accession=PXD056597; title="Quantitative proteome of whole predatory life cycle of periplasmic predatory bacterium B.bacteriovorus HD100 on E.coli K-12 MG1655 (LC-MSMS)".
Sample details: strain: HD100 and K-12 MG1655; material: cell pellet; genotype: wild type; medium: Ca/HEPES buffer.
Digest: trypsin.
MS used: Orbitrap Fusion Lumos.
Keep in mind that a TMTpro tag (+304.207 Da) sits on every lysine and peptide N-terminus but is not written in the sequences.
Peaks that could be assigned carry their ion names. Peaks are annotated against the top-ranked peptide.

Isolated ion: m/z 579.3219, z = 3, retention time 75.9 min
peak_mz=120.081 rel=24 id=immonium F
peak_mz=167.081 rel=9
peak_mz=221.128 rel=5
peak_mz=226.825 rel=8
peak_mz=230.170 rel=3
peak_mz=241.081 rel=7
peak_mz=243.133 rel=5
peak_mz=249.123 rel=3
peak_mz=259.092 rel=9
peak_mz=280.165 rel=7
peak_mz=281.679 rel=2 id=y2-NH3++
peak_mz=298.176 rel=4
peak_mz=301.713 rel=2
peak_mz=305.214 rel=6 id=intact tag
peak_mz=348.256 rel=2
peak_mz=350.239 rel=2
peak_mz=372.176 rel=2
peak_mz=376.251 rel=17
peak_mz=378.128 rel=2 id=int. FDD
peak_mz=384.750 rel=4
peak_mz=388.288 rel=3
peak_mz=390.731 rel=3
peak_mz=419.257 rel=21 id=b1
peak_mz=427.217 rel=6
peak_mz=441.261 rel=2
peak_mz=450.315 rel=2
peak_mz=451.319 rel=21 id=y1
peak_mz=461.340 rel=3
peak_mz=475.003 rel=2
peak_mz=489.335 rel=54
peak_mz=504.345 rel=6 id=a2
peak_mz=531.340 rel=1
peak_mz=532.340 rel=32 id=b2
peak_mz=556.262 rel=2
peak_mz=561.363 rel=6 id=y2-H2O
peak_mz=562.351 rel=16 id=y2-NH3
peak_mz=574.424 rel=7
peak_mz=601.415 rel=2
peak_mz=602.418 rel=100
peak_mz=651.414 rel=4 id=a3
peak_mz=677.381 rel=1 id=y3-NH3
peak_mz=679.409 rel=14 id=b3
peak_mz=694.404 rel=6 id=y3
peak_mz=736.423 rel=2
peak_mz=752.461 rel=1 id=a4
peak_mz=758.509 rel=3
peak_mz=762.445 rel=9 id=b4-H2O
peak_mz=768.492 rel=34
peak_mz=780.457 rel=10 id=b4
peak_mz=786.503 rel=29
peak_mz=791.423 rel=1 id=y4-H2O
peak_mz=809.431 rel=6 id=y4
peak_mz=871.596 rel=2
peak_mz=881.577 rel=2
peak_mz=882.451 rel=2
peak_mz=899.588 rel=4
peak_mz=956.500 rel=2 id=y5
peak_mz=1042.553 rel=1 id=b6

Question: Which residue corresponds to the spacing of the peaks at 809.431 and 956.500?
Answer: Taking the difference yields 147.069, in agreement with phenylalanine (F), residue mass 147.068.

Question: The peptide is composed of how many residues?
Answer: 9 residues.

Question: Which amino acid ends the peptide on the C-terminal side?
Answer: Residue: lysine (K).

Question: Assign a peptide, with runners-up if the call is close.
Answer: {"NIFTFDDQK": "secure"}